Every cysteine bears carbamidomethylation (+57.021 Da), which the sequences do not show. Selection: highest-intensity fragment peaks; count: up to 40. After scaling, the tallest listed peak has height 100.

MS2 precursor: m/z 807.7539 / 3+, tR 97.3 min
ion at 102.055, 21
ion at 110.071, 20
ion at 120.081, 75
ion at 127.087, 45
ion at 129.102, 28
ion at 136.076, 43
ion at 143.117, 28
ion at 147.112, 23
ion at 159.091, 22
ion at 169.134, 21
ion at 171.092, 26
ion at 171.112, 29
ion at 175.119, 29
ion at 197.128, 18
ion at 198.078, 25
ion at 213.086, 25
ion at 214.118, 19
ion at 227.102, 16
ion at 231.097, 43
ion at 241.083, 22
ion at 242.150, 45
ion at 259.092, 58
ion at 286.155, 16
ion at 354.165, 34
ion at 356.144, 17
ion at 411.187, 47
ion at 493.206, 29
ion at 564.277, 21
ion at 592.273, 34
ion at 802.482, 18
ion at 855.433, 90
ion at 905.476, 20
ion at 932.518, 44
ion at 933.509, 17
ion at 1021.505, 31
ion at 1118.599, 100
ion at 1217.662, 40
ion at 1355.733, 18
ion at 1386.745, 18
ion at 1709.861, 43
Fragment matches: y8 at 932.518, y9 at 1118.599, y10 at 1217.662, y14 at 1709.861, y14++ at 855.433, b2 at 259.092, b2-H2O at 241.083, b3-H2O at 354.165, b4-H2O at 411.187, a1 at 102.055, a2 at 231.097, LG-CO internal at 143.117, VP-CO internal at 169.134, LG internal at 171.112, VP internal at 197.128, PE internal at 227.102, GLA internal at 242.150, VW internal at 286.155, PEE internal at 356.144, PEEH internal at 493.206, PEEHV internal at 592.273, immonium H at 110.071, immonium Y at 136.076, immonium W at 159.091
Leading candidate: EELGLAVPEEHVWGLLRPVYD - 90%
Elemental formula: C112H169N27O33
Theoretical neutral mass: 2420.2376 Da
Intensity explained: 67%
From protein: Mitochondrial coenzyme A diphosphatase NUDT8 (NUDT8, Q8WV74)
Species: Homo sapiens
Neutral mass: 2420.240 Da

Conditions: The sample derives from Homo sapiens. Experimental condition: material: liver tissue; method: LC-MS/MS, Q Exactive HF. Fragmentation used: HCD.